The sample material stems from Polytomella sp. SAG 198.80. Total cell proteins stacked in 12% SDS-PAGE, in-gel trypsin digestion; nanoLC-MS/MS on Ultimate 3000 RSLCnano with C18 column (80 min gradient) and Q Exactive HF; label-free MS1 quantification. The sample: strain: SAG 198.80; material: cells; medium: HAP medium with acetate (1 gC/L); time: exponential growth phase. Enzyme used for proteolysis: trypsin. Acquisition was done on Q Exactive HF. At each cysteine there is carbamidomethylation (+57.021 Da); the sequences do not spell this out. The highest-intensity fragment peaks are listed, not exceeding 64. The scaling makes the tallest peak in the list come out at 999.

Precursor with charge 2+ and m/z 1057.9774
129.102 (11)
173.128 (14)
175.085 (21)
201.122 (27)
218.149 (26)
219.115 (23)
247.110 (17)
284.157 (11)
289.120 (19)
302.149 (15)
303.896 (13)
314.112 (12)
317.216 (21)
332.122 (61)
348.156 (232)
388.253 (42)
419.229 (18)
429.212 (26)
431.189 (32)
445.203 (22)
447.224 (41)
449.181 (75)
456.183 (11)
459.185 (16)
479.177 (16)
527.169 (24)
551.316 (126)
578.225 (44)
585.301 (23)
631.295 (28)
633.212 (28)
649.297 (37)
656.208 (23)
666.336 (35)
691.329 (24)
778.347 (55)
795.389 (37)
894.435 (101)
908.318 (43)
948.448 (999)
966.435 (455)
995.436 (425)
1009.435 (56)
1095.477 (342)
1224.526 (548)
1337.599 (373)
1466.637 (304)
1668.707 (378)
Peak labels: 218.149 [y2], 317.216 [y3], 388.253 [y4], 551.316 [y5], 666.336 [y6], 795.389 [y7], 966.435 [y9], 1095.477 [y10], 1224.526 [y11], 1337.599 [y12], 1466.637 [y13], 1668.707 [y14], 201.122 [b2], 348.156 [b3], 447.224 [b4], 649.297 [b5], 778.347 [b6], 129.102 [y1-H2O], 948.448 [y9-H2O], 284.157 [b3-CH4SO], 429.212 [b4-H2O], 585.301 [b5-CH4SO], 631.295 [b5-H2O], 173.128 [a2], 419.229 [a4], 219.115 [int M(+15.99)V-CO], 247.110 [int M(+15.99)V], 302.149 [int VW(+15.99)], 314.112 [int W(+15.99)E-H2O], 332.122 [int W(+15.99)E], 431.189 [int VW(+15.99)E], 445.203 [int W(+15.99)EI], 449.181 [int M(+15.99)VW(+15.99)], 479.177 [int EDYA], 578.225 [int M(+15.99)VW(+15.99)E]
Sequence: SIM(+15.99)VW(+15.99)EIEEGNEDYAVAK
Match probability: 0.90
Chemical formula: C92H139N21O34S
Calculated monoisotopic mass: 2113.9514 Da
Residues whose order the peaks leave open: S1-I2, G10-N11, A17-K18